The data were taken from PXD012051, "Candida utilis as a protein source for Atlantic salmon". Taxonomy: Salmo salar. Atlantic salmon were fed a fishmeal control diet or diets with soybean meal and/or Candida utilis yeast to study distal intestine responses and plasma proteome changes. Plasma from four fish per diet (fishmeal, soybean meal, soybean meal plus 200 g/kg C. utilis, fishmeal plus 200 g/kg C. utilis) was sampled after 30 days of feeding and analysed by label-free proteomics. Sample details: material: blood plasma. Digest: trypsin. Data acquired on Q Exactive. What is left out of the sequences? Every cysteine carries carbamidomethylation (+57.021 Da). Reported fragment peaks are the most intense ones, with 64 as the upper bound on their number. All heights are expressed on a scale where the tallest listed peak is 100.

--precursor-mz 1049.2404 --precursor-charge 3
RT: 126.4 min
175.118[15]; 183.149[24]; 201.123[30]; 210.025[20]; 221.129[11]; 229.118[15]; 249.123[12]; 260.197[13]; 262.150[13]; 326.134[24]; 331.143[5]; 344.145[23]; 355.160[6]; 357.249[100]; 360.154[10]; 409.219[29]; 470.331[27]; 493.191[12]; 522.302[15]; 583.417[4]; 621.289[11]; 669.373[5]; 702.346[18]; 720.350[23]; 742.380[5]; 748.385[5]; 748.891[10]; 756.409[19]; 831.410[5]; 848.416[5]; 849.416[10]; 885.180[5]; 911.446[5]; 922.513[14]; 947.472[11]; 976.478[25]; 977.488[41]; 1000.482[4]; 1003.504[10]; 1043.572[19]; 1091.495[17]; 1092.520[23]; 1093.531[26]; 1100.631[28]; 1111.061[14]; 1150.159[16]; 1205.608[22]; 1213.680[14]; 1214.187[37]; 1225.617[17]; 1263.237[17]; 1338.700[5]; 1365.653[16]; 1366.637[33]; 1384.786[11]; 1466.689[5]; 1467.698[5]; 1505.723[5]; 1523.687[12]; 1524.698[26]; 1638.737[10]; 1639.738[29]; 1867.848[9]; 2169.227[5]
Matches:
1. FTEDKVQVLELPYRGDDITMVLILPLK (strong, 90%)
Modifications: none
Molecular formula: C145H237N33O42S
Calculated monoisotopic mass: 3144.7145 Da
Mass error: -4.8 ppm
Explained intensity: 40%
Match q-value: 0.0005
Peaks accounted for: 260.20 y2 | 357.25 y3 | 470.33 y4 | 583.42 y5 | 922.51 y16^2 | 1043.57 y18^2 | 1213.68 y21^2 | 1263.24 y22^2 | 1384.79 y24^2 | 249.12 b2 | 493.19 b4 | 621.29 b5 | 720.35 b6 | 848.42 b7 | 947.47 b8 | 1003.50 b17^2 | 1225.62 b21^2 | 1338.70 b23^2 | 360.15 b3-H2O | 702.35 b6-H2O | 221.13 a2 | 344.15 int(DDI) | 1214.19 y21^2 iso1